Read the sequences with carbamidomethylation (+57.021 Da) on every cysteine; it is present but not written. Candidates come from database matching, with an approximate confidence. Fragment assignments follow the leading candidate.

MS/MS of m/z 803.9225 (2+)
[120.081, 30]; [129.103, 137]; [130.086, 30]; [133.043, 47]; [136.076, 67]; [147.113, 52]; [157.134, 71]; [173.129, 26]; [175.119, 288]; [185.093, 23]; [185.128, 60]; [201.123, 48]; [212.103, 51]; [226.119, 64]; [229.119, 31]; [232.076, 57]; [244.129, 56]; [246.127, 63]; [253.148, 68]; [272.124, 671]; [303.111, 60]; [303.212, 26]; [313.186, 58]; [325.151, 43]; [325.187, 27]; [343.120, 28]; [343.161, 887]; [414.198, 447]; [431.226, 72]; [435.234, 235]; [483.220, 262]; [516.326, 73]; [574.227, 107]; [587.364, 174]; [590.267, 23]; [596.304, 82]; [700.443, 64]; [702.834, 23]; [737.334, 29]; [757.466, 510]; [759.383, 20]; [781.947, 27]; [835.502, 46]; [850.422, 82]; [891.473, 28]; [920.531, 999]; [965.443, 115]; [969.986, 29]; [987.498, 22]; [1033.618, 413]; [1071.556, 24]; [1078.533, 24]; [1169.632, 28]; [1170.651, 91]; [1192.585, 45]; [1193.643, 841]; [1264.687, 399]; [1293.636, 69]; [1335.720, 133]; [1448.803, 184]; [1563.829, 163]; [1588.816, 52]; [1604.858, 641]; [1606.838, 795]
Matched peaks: 920.531 y8, 343.161 b3, 1193.643 y10, 1606.838 precursor, 272.124 b2, 757.466 y7, 414.198 b4, 1033.618 y9, 1264.687 y11, 175.119 y1, 1448.803 y13, 587.364 y5, 1335.720 y12, 574.227 b5, 516.326 y4, 157.134 int. LA-CO, 136.076 Imm-Y, 700.443 y6, 185.128 int. LA, 303.111 int. AAC, 232.076 int. AC, 244.129 a2, 133.043 Imm-C(cam), 325.151 b3-H2O, 303.212 y2
Rank 1: [+43.0058]-DLAACIYGLANVKR
How sure: 0.85
Not ruled out: something else (0.15)
PTMs: carbamylation on the N-terminus
Elemental formula: C69H115N21O21S
Calculated mass: 1605.8297 Da
Precursor error: +0.5 ppm
Share of listed intensity explained: 72%
Bond coverage: 12 of 13
Protein match: Isocitrate dehydrogenase [NADP] (NEMVEDRAFT_v1g205753, A7S2F7)
Location: 357-370
Species: Nematostella vectensis

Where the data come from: The sample material stems from Nematostella vectensis. The enzyme used for digestion was trypsin. Source instrument: Q Exactive. Where isotope peaks gave a fragment's charge, it was converted to its singly charged m/z.